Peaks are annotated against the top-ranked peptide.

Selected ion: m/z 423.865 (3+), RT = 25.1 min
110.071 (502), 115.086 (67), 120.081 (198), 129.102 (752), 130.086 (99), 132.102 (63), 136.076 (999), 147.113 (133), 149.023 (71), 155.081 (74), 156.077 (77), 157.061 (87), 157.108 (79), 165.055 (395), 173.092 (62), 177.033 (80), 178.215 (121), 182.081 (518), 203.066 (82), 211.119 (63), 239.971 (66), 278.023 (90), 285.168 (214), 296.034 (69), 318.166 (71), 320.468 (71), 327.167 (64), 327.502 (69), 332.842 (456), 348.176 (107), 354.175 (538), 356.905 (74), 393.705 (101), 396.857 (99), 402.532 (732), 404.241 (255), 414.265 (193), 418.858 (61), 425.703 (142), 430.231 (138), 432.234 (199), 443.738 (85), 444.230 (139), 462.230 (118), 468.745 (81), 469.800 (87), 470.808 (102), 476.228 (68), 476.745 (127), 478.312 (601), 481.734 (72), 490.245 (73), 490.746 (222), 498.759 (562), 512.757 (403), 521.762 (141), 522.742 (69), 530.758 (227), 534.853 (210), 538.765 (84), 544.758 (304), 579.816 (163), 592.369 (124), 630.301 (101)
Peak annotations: y1+ at 182.081 | b2+ at 285.168 | b3+ at 432.234 | b6++ at 425.703 | b7++ at 476.228 | b8++ at 544.758 | b5-CH4SO+ at 630.301 | a3+ at 404.241 | prec-CH4SO+++ at 402.532 | imm H at 110.071 | imm F at 120.081 | imm Y at 136.076
Peptide call: RQFM(+15.99)DRTHY
Reliability: near certain, 99%
Alternatives: none close
Chemical formula: C54H80N18O16S; Protein: Putative inactive neutral ceramidase B (ASAH2B, P0C7U1); Position in protein: 5-13; Observed mass: 1268.573 Da

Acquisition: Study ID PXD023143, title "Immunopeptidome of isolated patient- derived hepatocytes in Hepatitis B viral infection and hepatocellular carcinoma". The sample was obtained from Homo sapiens. Digestion protocol: none (no protease). Instrument = Orbitrap Fusion Lumos; fragmentation = HCD.